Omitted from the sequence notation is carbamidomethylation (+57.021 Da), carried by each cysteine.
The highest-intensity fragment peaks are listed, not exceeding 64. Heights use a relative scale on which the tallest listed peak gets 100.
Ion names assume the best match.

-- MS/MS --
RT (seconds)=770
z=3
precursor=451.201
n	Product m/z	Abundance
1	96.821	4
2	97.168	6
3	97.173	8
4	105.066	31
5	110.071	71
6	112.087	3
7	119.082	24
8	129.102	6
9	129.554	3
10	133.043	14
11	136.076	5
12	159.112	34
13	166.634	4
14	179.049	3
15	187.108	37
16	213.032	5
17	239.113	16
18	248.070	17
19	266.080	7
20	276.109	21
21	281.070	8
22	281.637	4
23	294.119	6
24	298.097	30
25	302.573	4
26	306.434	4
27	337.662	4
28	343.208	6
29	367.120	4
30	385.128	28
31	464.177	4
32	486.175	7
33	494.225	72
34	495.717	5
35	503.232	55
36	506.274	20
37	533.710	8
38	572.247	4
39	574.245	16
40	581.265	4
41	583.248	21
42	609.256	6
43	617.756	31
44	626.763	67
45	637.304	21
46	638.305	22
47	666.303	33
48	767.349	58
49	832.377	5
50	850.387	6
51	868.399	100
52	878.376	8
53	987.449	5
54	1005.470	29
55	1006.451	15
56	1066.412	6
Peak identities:
  343.208 y3
  506.274 y4
  666.303 y5
  767.349 y6
  868.399 y7
  503.232 y8++
  626.763 y10++
  187.108 b2
  583.248 b9++
  850.387 y7-H2O
  987.449 y8-H2O
  494.225 y8-H2O++
  617.756 y10-H2O++
  574.245 b9-H2O++
  159.112 a2
  239.113 int(HT)
  248.070 int(SC)
  298.097 int(CH)
  367.120 int(SCH-H2O)
  385.128 int(SCH)
  486.175 int(SCHT)
  110.071 immonium H
  112.087 immonium R-NH3
  133.043 immonium C(cam)
  136.076 immonium Y
Peptide matches:
- VSCHTTCYRPA 99%
Mods: only the fixed ones | Elemental formula: C55H86N18O18S2 | Matched intensity: 72% | Protein: Keratin-associated protein 4-8 (KRTAP4-8, Q9BYQ9) | Species: Homo sapiens | Precursor neutral mass: 1350.581 Da

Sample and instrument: The origin of the sample is Homo sapiens. Sample conditions: material: hair. The protease here was trypsin. Fragment spectra were generated by HCD and measured on Q Exactive.